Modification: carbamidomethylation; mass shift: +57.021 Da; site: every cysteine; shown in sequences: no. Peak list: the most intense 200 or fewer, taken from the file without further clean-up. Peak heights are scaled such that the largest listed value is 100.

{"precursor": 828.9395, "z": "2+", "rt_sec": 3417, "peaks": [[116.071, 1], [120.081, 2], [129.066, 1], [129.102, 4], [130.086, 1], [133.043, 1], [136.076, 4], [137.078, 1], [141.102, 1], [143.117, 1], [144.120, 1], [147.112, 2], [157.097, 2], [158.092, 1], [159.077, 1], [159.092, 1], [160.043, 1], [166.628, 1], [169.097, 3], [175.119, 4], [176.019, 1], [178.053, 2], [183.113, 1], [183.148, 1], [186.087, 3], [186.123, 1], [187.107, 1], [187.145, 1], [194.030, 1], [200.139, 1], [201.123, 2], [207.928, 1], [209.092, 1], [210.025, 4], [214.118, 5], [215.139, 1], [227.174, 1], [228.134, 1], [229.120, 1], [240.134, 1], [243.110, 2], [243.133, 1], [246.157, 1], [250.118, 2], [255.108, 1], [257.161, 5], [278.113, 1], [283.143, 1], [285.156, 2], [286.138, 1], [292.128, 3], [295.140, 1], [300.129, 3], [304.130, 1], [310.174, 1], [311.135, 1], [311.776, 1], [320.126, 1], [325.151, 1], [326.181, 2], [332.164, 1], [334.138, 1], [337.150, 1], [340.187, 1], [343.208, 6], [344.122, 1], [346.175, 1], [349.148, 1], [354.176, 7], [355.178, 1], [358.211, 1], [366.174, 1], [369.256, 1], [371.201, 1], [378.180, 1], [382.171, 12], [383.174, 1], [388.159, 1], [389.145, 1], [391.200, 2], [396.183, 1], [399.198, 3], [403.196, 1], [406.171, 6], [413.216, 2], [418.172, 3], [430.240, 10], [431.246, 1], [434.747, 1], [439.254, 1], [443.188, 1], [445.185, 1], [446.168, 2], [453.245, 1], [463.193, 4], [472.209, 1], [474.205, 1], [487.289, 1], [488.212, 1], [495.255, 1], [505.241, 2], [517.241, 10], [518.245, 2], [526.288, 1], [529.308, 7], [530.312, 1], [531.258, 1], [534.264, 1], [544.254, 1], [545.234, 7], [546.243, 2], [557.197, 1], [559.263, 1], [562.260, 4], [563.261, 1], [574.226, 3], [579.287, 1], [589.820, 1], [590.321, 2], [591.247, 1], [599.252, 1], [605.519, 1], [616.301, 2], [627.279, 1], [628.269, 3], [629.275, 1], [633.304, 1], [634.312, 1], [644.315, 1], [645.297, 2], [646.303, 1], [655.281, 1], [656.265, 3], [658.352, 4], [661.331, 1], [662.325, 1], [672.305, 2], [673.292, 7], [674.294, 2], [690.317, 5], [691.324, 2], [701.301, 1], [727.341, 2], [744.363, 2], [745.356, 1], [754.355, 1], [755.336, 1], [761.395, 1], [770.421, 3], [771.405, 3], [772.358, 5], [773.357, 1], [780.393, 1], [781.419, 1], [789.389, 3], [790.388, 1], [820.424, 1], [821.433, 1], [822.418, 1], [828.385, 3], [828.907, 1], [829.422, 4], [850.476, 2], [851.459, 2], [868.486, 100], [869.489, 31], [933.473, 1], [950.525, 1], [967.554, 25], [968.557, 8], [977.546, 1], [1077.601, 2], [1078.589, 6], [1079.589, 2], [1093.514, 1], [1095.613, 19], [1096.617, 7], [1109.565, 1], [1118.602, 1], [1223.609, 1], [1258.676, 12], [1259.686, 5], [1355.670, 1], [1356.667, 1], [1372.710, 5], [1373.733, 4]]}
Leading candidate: VGGANYQVPLEVSPAR - 0.99
Chemical formula: C73H117N21O23 | Theoretical neutral mass: 1655.8631 Da | Precursor mass error: +0.8 ppm | Share of listed intensity explained: 77%
Interpreted peaks:
mz,ion
129.07,internal GA
129.10,a2+
136.08,imm. Y
137.08,imm. Y isotope
141.10,internal PA-CO
157.10,b2+
158.09,y1-NH3+
169.10,internal PA
175.12,y1+
186.09,internal AN
186.12,a3+
187.11,internal VS
200.14,internal QV-CO
201.12,internal EV-CO
214.12,b3+
215.14,internal LE-CO
228.13,internal QV
229.12,internal EV
243.11,internal GAN
243.13,internal LE
246.16,y2+
250.12,internal NY-CO
257.16,a4+
278.11,internal NY
285.16,b4+
292.13,internal YQ
300.13,internal GGAN
326.18,y3-NH3+
340.19,internal PLE
343.21,y3+
349.15,internal ANY
371.20,a5+
382.17,b5-NH3+
383.17,b5-NH3+ isotope
391.20,internal YQV
399.20,b5+
406.17,internal NYQ
413.22,y4-NH3+
430.24,y4+
431.25,y4+ isotope
434.75,y8++
439.25,internal VPLE
505.24,internal NYQV
526.29,internal PLEVS
529.31,y5+
530.31,y5+ isotope
534.26,a6+
544.25,b6-H2O+
545.23,b6-NH3+
562.26,b6+
563.26,b6+ isotope
658.35,y6+
662.33,a7+
672.31,b7-H2O+
673.29,b7-NH3+
674.29,b7-NH3+ isotope
690.32,b7+
691.32,b7+ isotope
761.40,a8+
772.36,b8-NH3+
773.36,b8-NH3+ isotope
789.39,b8+
790.39,b8+ isotope
820.42,precursor-NH3++
850.48,y8-H2O+
851.46,y8-NH3+
868.49,y8+
869.49,y8+ isotope
950.53,y9-NH3+
967.55,y9+
968.56,y9+ isotope
1077.60,y10-H2O+
1078.59,y10-NH3+
1079.59,y10-NH3+ isotope
1095.61,y10+
1096.62,y10+ isotope
1258.68,y11+
1259.69,y11+ isotope
1372.71,y12+

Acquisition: Experimental condition: organism: human gut metagenome; material: feces; clinical group: healthy; extract: protein fraction from sequential DNA/RNA/protein extraction, in-gel tryptic digest. Digestion of the proteins employed trypsin. Data acquired on Q Exactive HF.